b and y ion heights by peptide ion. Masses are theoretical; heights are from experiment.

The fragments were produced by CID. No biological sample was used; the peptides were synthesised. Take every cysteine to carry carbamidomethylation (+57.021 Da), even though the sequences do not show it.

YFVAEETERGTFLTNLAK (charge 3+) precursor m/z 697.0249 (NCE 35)
311.139 : 150 b2; 410.207 : 60 b3; 445.277 : 20 y4; 454.266 : 20 y8^2; 481.245 : 20 b4; 482.777 : 20 y9^2; 546.325 : 50 y5; 560.827 : 20 y10^2
563.264 : 80 b9^2; 591.775 : 30 b10^2; 610.287 : 30 b5; 625.349 : 30 y11^2; 642.299 : 80 b11^2; 659.409 : 80 y6; 675.872 : 170 y12^2; 715.833 : 30 b12^2
739.330 : 10 b6; 740.394 : 90 y13^2; 772.375 : 40 b13^2; 804.915 : 180 y14^2; 806.477 : 100 y7; 822.899 : 20 b14^2; 840.377 : 480 b7; 879.920 : 10 b15^2
889.968 : 1000 y16^2; 907.525 : 100 y8; 936.462 : 30 b16^2; 963.502 : 70 y17^2; 964.546 : 60 y9; 971.981 : 40 b17^2

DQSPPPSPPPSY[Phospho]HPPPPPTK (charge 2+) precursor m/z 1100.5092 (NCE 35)
442.266 : 10 y4; 539.319 : 60 y5; 636.372 : 20 y6; 697.829 : 10 y12^2; 709.315 : 70 b7; 733.424 : 170 y7; 734.301 : 30 b13^2; 746.355 : 110 y13^2
789.871 : 10 y14^2; 838.398 : 40 y15^2; 886.924 : 280 y16^2; 935.450 : 1000 y17^2; 978.966 : 140 y18^2; 1027.456 : 40 b19^2; 1042.996 : 80 y19^2; 1297.598 : 40 y11
1394.650 : 60 y12; 1467.594 : 120 b13; 1491.703 : 460 y13; 1564.647 : 20 b14; 1578.735 : 20 y14; 1675.788 : 30 y15; 1772.841 : 20 y16

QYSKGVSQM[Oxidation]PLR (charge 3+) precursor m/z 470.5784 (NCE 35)
175.119 : 100 y1; 193.132 : 90 y3^2; 266.649 : 100 y4^2; 288.203 : 50 y2; 292.129 : 30 b2; 330.679 : 270 y5^2; 332.177 : 110 b6^2; 374.195 : 1000 y6^2
375.693 : 290 b7^2; 379.161 : 20 b3; 385.256 : 1000 y3; 423.729 : 30 y7^2; 439.722 : 200 b8^2; 452.239 : 150 y8^2; 507.256 : 30 b4; 513.240 : 710 b9^2
532.291 : 670 y4; 559.803 : 20 y10^2; 561.766 : 20 b10^2; 564.278 : 230 b5; 618.308 : 160 b11^2; 641.335 : 60 y11^2; 660.350 : 300 y5; 663.346 : 690 b6
747.382 : 160 y6; 750.378 : 120 b7; 878.437 : 40 b8; 1025.472 : 20 b9

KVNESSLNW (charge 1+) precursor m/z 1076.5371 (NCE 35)
319.140 : 20 y2; 342.214 : 30 b3; 432.224 : 20 y3; 471.256 : 140 b4; 519.256 : 10 y4; 558.288 : 120 b5; 606.288 : 40 y5; 645.320 : 200 b6
735.331 : 20 y6; 758.404 : 910 b7; 849.374 : 80 y7; 872.447 : 1000 b8; 948.442 : 40 y8

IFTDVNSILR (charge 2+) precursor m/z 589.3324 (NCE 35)
175.119 : 10 y1; 261.160 : 270 b2; 288.203 : 70 y2; 362.207 : 70 b3; 401.287 : 40 y3; 459.256 : 110 y8^2; 477.234 : 90 b4; 488.319 : 110 y4
532.790 : 90 y9^2; 576.303 : 100 b5; 602.362 : 250 y5; 690.346 : 40 b6; 701.430 : 100 y6; 777.378 : 20 b7; 816.457 : 160 y7; 890.462 : 30 b8
917.505 : 1000 y8; 1003.546 : 30 b9; 1064.573 : 40 y9

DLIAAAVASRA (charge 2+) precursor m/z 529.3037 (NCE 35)
229.118 : 24 b2; 246.156 : 59 y2; 333.188 : 118 y3; 342.202 : 35 b3; 404.225 : 141 y4; 413.239 : 59 b4; 415.248 : 24 y9^2; 471.790 : 24 y10^2
484.277 : 1000 b5; 503.294 : 118 y5; 555.314 : 71 b6; 574.331 : 106 y6; 645.368 : 71 y7; 654.382 : 118 b7; 716.405 : 59 y8; 725.419 : 153 b8
812.451 : 71 b9; 829.489 : 24 y9; 968.552 : 24 b10

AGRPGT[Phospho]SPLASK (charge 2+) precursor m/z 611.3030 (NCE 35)
234.145 : 40 y2; 285.167 : 90 b3; 305.182 : 20 y3; 310.631 : 10 b6^2; 354.147 : 10 b7^2; 418.266 : 20 y4; 459.216 : 10 b9^2; 469.223 : 20 y9^2
494.734 : 20 b10^2; 515.319 : 60 y5; 538.250 : 40 b11^2; 547.274 : 70 y10^2; 575.784 : 30 y11^2; 602.351 : 1000 y6; 620.255 : 20 b6; 707.287 : 20 b7
840.386 : 20 y8; 917.424 : 20 b9; 937.439 : 80 y9; 988.461 : 60 b10; 1075.493 : 50 b11; 1093.540 : 20 y10

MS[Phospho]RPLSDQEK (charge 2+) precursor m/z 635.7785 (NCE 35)
276.155 : 40 y2; 404.214 : 690 y3; 434.175 : 10 b7^2; 455.147 : 360 b3; 486.759 : 640 y8^2; 498.204 : 30 b8^2; 519.241 : 140 y4; 552.200 : 40 b4
562.726 : 90 b9^2; 570.258 : 150 y9^2; 606.273 : 130 y5; 665.284 : 30 b5; 719.357 : 10 y6; 752.316 : 30 b6; 816.410 : 1000 y7; 867.343 : 380 b7
995.402 : 80 b8; 1124.444 : 110 b9

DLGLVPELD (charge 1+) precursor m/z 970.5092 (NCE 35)
399.224 : 20 b4; 473.224 : 1000 y4; 498.292 : 160 b5; 572.293 : 70 y5; 724.388 : 70 b7; 742.398 : 30 y7; 837.472 : 590 b8; 855.482 : 30 y8

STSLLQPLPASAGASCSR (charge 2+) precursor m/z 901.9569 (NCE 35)
389.203 : 30 b4; 422.182 : 10 y3; 482.219 : 20 y10^2; 502.287 : 90 b5; 509.214 : 40 y4; 580.251 : 10 y5; 587.288 : 10 y12^2; 630.346 : 110 b6
637.272 : 60 y6; 651.317 : 60 y13^2; 708.309 : 50 y7; 727.398 : 20 b7; 764.401 : 10 y15^2; 795.341 : 60 y8; 807.917 : 40 y16^2; 840.483 : 140 b8
963.431 : 340 y10; 1008.572 : 30 b10; 1076.515 : 20 y11; 1095.604 : 10 b11; 1166.642 : 30 b12; 1173.568 : 1000 y12; 1294.700 : 30 b14; 1301.627 : 180 y13
1414.711 : 30 y14

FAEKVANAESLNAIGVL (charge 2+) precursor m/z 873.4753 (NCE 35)
288.192 : 20 y3; 348.155 : 10 b3; 401.276 : 70 y4; 472.313 : 50 y5; 476.250 : 60 b4; 480.743 : 10 b9^2; 575.319 : 120 b5; 580.801 : 10 b11^2
586.356 : 120 y6; 637.822 : 70 b12^2; 646.356 : 230 b6; 673.341 : 350 b13^2; 699.440 : 130 y7; 729.883 : 480 b14^2; 758.394 : 440 b15^2; 760.399 : 210 b7
764.422 : 60 y15^2; 786.472 : 220 y8; 799.941 : 310 y16^2; 807.928 : 1000 b16^2; 831.436 : 280 b8; 915.515 : 130 y9; 960.479 : 300 b9; 986.552 : 110 y10
1047.510 : 90 b10; 1100.595 : 110 y11; 1160.595 : 260 b11; 1171.632 : 70 y12; 1270.700 : 30 y13; 1274.638 : 120 b12; 1345.675 : 190 b13; 1398.795 : 20 y14
1458.759 : 130 b14; 1515.780 : 30 b15

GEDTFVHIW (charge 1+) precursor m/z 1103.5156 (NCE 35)
455.240 : 90 y3; 554.309 : 20 y4; 649.283 : 20 b6; 701.377 : 10 y5; 786.342 : 310 b7; 802.425 : 30 y6; 899.426 : 1000 b8; 917.452 : 70 y7